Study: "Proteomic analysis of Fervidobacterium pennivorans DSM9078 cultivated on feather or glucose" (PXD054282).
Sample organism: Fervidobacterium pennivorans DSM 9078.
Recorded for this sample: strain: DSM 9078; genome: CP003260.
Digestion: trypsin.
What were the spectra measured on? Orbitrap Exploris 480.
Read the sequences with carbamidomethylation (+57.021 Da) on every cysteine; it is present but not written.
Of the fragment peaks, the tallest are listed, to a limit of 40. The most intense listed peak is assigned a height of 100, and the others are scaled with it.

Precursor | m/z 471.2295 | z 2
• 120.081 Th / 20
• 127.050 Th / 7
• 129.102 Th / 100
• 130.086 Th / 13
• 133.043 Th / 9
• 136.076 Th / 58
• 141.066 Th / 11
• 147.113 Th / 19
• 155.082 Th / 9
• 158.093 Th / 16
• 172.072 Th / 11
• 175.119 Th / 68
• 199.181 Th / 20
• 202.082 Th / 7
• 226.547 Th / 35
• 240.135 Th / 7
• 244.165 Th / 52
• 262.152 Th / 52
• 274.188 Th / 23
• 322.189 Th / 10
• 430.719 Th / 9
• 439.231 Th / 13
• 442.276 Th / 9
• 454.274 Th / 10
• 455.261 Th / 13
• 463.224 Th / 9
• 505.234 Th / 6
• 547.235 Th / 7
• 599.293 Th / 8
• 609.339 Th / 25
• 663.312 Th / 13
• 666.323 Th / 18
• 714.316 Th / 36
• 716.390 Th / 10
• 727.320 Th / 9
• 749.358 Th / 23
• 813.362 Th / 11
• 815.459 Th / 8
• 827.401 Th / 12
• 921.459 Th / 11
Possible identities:
  KM(+15.99)NTEFR (0.99)
Formula: C39H64N12O13S
Monoisotopic mass: 940.4437 Da
Mass error: +0.8 ppm
Matched intensity: 22%
Backbone bonds with an ion: 4 of 6
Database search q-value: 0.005
Termini: one end was not made by the enzyme
What each peak is: 120.081: immonium F | 158.093: y1-NH3 | 175.119: y1 | 322.189: y2 | 439.231: precursor-CH4SO++ | 666.323: y5 | 749.358: y6-CH4SO | 813.362: y6